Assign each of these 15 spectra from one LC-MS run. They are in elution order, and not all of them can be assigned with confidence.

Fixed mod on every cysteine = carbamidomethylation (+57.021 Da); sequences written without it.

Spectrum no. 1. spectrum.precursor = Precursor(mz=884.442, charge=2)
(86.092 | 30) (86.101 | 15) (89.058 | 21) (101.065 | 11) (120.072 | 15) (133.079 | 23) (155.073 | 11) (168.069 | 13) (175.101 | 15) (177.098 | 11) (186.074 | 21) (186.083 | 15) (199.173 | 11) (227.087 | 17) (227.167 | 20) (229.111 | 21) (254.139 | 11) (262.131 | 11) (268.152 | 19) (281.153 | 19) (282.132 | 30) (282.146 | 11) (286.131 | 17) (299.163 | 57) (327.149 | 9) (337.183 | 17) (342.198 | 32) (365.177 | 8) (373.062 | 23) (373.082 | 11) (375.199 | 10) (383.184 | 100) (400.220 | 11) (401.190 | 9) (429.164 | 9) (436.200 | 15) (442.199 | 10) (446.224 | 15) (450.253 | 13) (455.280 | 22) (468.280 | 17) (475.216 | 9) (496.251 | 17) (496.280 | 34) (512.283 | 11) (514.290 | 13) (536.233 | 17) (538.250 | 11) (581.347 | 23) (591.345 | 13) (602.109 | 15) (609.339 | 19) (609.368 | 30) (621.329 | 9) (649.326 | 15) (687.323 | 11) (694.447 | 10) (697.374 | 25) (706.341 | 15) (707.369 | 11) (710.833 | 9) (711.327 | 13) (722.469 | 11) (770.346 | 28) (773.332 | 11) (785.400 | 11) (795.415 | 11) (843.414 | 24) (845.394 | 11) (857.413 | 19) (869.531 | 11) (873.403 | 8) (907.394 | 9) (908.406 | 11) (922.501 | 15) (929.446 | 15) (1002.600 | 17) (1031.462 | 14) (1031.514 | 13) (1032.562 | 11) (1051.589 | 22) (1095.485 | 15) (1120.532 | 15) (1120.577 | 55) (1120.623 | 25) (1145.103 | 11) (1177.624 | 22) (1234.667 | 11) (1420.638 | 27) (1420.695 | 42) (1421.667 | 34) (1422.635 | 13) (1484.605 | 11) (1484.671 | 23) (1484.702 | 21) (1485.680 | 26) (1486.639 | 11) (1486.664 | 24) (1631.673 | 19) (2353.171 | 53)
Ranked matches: no peptide assigned

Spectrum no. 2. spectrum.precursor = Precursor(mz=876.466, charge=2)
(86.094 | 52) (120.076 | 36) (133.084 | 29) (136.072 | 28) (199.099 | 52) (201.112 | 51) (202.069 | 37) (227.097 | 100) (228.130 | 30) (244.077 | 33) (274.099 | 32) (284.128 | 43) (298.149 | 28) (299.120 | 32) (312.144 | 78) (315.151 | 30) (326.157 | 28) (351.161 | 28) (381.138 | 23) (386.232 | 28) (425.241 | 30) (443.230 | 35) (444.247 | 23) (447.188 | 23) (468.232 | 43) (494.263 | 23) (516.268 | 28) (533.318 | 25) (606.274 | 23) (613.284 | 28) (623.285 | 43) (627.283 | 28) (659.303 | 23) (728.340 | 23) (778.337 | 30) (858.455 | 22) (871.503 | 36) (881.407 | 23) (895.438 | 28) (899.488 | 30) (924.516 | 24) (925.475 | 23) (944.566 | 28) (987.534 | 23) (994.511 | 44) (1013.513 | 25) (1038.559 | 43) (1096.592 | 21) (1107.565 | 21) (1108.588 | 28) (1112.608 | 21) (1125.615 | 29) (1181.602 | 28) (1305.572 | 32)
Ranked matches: unknown

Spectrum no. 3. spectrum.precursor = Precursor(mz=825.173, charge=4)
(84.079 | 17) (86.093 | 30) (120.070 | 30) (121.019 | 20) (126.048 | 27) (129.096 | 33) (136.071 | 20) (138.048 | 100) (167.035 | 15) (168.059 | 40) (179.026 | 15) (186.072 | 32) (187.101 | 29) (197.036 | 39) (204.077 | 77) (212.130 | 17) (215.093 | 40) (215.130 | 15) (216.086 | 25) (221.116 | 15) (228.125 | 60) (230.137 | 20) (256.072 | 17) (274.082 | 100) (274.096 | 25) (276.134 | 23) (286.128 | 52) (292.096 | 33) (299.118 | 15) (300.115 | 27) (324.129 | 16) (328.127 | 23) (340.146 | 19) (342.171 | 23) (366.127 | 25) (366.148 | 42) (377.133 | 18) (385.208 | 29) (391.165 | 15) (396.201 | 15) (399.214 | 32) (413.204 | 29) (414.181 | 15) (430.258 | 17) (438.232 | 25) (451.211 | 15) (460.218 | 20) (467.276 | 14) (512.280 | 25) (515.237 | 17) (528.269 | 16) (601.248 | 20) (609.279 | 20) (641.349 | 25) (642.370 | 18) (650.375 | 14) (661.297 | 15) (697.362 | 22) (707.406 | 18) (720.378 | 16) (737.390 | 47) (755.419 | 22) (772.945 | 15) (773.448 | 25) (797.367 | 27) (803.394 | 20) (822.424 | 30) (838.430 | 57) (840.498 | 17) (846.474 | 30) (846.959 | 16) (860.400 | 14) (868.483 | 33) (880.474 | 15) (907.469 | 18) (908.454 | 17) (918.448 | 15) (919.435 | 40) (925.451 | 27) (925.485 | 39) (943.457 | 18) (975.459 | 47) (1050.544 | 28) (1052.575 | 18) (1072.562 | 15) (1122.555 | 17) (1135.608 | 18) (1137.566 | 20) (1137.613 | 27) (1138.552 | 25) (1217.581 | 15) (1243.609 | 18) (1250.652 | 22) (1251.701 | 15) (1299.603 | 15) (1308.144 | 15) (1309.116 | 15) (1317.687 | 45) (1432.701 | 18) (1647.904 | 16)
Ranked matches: unknown

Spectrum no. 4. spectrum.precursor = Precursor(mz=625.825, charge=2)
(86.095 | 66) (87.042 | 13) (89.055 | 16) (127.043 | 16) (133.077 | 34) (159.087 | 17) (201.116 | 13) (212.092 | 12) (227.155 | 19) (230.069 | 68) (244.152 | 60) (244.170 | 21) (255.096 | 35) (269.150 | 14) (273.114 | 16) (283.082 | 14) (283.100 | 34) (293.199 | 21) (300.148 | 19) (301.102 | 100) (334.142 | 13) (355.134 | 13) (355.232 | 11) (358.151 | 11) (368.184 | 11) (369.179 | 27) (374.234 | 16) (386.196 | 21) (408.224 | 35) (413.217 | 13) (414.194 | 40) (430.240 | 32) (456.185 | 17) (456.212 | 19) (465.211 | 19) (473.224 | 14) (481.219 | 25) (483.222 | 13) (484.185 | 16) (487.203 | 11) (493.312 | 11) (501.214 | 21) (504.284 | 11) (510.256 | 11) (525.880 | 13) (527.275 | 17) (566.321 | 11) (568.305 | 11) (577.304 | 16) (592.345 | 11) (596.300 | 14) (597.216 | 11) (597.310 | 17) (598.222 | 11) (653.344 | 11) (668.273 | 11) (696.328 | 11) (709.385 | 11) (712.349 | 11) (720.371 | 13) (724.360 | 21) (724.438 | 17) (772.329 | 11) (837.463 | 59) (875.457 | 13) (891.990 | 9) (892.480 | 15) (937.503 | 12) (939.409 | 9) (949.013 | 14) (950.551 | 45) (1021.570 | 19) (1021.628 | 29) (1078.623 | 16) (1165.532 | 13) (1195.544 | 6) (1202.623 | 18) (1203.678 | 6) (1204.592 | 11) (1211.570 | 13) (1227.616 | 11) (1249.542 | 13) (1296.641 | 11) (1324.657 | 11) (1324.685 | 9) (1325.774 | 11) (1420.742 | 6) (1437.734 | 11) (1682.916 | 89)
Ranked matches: unidentified

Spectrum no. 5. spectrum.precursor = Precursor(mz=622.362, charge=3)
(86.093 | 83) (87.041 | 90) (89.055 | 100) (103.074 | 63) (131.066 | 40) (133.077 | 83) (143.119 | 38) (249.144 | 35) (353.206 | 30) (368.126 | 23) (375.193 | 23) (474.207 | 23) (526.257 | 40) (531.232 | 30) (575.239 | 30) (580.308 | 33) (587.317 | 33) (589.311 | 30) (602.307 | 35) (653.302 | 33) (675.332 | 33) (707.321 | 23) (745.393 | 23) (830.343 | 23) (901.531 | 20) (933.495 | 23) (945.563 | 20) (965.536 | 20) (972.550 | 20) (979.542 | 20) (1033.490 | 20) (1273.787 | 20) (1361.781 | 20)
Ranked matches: not identified

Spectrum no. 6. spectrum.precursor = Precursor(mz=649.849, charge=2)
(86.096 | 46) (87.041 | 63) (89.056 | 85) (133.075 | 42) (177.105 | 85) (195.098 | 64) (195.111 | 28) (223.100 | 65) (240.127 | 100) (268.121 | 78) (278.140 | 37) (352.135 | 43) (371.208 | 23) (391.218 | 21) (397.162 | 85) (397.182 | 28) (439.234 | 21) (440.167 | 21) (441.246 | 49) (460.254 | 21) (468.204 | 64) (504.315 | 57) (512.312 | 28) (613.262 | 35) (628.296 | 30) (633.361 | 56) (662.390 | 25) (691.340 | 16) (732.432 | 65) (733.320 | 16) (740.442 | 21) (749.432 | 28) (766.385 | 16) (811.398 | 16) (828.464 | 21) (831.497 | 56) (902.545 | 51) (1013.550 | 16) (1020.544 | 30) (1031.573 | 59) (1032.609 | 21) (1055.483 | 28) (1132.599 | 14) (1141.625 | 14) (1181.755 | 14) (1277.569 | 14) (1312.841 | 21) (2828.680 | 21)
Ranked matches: unidentified

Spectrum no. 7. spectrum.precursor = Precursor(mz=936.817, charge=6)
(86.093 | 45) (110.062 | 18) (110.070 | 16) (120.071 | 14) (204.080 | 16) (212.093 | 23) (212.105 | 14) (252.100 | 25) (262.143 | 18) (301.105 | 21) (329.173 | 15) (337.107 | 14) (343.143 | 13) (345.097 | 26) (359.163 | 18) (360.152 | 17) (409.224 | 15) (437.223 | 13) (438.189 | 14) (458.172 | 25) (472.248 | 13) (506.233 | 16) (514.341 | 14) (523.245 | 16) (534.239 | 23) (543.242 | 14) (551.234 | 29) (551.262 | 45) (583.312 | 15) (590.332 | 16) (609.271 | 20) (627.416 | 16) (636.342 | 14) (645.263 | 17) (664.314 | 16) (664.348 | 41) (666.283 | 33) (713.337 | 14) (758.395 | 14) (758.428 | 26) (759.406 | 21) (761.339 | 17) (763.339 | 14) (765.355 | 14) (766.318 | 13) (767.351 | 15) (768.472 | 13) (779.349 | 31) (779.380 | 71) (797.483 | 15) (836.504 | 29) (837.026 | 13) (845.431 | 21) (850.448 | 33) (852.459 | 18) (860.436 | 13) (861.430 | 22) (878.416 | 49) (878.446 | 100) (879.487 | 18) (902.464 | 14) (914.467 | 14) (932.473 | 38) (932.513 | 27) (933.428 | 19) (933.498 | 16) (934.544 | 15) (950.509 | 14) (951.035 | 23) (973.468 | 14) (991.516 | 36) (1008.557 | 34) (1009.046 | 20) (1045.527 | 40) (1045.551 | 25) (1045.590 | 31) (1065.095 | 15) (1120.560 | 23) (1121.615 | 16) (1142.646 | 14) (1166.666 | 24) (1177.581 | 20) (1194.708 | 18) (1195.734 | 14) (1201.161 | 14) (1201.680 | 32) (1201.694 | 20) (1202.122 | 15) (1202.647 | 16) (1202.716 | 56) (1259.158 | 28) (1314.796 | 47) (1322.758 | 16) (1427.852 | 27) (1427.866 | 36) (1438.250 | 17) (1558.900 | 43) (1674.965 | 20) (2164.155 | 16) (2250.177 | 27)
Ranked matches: not identified

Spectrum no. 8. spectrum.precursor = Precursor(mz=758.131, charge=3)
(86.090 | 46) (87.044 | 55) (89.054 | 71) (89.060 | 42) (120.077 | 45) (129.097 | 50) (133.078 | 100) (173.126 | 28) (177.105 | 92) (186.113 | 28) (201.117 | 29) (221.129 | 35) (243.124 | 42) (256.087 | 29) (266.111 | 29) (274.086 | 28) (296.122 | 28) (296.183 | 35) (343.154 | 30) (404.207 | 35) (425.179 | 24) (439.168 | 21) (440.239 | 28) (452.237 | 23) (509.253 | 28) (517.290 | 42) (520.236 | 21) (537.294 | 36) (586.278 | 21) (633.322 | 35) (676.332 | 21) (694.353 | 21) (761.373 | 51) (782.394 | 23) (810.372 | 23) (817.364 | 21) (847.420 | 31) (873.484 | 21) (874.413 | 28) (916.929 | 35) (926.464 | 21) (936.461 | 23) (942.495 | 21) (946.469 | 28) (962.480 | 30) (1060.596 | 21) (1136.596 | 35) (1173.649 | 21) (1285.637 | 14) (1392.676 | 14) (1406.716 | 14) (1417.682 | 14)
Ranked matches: no peptide assigned

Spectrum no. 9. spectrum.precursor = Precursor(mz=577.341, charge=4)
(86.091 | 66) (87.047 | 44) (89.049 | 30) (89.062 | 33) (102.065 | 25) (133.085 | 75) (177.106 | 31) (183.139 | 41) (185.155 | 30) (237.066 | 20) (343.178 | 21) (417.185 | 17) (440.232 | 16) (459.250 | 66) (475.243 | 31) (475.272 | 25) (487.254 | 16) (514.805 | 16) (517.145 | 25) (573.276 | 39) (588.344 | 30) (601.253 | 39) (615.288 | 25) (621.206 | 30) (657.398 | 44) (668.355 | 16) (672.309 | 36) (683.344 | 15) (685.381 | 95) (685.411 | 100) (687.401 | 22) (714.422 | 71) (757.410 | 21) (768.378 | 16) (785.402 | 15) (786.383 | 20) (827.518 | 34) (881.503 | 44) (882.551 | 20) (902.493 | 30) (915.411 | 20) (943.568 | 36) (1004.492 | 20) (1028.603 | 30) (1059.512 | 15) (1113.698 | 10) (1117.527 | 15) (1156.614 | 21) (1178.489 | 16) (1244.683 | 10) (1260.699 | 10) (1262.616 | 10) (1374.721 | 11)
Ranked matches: not identified

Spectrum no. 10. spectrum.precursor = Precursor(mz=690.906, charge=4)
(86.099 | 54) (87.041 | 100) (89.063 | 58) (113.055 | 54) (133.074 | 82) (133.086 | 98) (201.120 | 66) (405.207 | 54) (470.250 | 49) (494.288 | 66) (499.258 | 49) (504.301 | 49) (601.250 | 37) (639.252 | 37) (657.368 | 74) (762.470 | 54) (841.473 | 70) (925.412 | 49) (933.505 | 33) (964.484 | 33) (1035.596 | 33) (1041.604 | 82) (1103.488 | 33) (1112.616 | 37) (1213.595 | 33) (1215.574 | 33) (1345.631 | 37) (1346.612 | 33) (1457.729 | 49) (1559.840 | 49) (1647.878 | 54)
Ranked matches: not identified

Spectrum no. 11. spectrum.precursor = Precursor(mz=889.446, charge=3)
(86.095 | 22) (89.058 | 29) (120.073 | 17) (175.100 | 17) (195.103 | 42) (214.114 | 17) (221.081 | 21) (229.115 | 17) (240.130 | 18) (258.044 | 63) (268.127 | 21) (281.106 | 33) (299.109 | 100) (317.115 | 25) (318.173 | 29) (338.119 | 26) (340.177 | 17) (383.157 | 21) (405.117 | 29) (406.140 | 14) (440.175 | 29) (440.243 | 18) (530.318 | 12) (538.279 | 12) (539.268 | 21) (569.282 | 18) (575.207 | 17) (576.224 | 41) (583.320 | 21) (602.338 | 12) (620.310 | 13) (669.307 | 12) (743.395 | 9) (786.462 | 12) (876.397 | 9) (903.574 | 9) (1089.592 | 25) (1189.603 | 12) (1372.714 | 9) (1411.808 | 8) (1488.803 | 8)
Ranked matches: unidentified

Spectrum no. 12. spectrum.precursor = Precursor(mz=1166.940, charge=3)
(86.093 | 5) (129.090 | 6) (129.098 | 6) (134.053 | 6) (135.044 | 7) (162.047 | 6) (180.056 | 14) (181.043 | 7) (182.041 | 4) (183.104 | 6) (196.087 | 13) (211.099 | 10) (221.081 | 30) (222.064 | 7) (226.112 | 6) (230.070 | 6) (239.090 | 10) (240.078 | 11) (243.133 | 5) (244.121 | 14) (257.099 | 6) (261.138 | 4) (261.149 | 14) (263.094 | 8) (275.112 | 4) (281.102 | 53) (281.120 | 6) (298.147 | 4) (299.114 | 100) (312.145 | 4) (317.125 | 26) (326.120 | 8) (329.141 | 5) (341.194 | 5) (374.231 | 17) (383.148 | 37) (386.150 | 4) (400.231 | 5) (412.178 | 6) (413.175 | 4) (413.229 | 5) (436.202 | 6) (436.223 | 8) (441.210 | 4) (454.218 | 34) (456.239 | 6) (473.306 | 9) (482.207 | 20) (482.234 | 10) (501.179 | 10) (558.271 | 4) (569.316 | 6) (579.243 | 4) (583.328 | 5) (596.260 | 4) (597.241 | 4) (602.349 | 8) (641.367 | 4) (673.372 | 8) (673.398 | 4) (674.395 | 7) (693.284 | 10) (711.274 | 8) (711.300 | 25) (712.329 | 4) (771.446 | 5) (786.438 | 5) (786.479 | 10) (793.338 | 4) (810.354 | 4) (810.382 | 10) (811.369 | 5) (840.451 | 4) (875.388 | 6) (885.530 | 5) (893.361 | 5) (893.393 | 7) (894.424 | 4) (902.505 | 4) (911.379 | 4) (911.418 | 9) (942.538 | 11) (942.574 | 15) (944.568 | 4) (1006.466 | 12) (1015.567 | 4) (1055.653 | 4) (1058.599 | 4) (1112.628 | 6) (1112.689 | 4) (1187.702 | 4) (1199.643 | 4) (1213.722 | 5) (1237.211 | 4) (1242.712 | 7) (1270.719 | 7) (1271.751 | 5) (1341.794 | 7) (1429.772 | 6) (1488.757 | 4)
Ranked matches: no reliable match

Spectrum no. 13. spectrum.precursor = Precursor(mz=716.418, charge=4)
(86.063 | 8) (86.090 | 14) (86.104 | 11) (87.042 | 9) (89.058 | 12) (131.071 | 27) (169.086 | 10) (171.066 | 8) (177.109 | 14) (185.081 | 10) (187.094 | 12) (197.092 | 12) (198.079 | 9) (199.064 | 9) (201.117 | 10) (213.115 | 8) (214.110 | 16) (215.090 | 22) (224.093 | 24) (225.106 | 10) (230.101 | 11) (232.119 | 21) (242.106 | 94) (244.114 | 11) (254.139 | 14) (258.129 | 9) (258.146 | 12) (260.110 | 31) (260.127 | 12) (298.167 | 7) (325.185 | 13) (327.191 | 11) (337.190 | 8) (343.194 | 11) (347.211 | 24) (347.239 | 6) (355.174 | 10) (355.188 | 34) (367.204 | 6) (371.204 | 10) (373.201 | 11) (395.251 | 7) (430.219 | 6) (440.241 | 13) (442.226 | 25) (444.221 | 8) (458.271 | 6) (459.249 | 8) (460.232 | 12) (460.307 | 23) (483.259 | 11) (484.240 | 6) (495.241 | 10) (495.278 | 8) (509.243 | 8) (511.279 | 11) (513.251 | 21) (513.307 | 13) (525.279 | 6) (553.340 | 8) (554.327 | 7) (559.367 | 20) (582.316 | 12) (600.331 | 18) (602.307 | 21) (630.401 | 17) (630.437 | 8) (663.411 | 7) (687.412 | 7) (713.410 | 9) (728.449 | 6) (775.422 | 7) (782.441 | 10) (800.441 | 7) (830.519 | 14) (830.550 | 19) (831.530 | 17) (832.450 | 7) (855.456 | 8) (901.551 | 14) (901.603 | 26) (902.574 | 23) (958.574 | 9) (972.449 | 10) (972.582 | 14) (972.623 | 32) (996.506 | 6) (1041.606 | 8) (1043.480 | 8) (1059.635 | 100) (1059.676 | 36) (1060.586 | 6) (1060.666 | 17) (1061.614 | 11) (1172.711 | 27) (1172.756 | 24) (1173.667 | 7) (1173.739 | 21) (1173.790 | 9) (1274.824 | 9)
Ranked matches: unidentified

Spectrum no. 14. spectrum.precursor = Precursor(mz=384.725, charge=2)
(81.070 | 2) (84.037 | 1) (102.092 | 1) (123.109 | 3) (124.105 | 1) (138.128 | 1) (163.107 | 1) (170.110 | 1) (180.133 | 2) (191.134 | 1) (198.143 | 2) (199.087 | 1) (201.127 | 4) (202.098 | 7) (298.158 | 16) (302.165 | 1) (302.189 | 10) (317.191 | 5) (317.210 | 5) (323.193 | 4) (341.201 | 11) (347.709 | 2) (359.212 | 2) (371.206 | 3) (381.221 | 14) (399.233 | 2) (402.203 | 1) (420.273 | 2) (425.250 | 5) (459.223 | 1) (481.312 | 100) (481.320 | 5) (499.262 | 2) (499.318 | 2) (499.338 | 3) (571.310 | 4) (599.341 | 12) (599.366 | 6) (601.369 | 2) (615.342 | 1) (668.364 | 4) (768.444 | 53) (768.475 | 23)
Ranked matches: no peptide assigned

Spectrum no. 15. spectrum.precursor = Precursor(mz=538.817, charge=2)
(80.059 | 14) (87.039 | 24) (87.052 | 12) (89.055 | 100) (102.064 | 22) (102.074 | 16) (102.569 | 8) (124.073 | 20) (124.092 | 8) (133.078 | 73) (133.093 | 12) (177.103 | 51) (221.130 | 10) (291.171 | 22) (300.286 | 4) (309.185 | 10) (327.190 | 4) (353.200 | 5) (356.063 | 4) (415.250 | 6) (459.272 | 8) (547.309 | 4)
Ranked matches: no confident match

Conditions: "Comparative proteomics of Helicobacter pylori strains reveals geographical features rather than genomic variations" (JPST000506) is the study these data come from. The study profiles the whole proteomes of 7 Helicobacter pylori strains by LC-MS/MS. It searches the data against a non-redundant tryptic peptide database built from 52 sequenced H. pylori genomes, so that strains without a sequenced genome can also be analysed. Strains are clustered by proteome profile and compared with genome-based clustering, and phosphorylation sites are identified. Recorded for this sample: organism: Helicobacter pylori. The sample was digested using trypsin.